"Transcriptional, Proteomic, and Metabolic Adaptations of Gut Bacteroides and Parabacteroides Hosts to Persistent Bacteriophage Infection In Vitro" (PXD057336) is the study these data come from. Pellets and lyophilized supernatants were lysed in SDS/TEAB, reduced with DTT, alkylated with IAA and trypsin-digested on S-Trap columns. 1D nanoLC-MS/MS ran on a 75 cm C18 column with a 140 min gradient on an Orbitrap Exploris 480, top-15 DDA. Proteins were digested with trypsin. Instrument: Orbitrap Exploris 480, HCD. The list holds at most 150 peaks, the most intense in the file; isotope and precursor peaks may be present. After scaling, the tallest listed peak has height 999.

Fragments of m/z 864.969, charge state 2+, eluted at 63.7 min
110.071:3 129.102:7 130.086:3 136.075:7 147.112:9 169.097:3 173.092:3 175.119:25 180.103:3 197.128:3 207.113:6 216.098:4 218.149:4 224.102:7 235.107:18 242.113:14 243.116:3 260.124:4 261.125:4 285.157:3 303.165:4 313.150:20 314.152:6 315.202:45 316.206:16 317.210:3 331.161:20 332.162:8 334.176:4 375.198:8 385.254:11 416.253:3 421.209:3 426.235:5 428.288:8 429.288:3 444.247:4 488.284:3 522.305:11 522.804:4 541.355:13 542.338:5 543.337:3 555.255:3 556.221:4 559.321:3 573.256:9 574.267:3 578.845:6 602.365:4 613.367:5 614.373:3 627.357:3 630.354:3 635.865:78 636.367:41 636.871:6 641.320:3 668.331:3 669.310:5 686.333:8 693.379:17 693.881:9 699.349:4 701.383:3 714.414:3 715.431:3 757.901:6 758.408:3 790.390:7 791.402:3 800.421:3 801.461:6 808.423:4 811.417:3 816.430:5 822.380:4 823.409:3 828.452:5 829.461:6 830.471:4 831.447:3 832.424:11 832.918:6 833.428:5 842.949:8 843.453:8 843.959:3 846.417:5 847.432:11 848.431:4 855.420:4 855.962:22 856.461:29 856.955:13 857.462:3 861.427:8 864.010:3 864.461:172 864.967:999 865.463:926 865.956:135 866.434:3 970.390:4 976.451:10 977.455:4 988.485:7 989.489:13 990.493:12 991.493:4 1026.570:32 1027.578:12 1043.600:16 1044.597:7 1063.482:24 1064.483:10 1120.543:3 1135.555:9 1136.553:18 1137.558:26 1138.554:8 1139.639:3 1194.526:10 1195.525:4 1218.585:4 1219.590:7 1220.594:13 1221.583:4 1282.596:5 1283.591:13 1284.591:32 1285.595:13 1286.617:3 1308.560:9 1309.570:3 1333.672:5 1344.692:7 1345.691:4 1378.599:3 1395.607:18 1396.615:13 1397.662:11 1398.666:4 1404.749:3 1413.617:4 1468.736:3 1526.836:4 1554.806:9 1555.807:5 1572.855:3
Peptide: LTEDNLPIYERPIR
Estimated confidence: near certain
Modifications: none; Theoretical neutral mass: 1727.9206 Da
Explained peaks: imm. Y 136.075; y1+ 175.119; b2-H2O+ 197.128; y3+ 385.254; y8++ 522.305; y8++ isotope 522.804; y4+ 541.355; b5-NH3+ 556.221; b5+ 573.256; y9++ 578.845; y10-NH3++ 627.357; y10++ 635.865; y10++ isotope 636.367; y10++ 2nd isotope 636.871; b6-NH3+ 669.310; b6+ 686.333; y11++ 693.379; y11++ isotope 693.881; y12++ 757.901; y12++ isotope 758.408; y13++ 808.423; y6-NH3+ 816.430; parent-H2O++ 855.962; parent-NH3++ 856.461; parent-NH3++ isotope 856.955; parent-NH3++ 2nd isotope 857.462; parent++ 864.967; parent++ isotope 865.463; y8-NH3+ 1026.570; y8-NH3+ isotope 1027.578; y8+ 1043.600; y8+ isotope 1044.597; b13+ 1554.806; b13+ isotope 1555.807
Probable second peptide in the scan: GTTAIM(ox)FC(cam)NTANLPAK, 2+, precursor 863.42. Ions: y1+ 147.112; y2+ 218.149; b3+ 260.124; y3+ 315.202; b4+ 331.161; y4+ 428.288; b5+ 444.247; y6+ 613.367; y7+ 714.414; y8+ 828.452; y9+ 988.485; y10+ 1135.555; y11+ 1282.596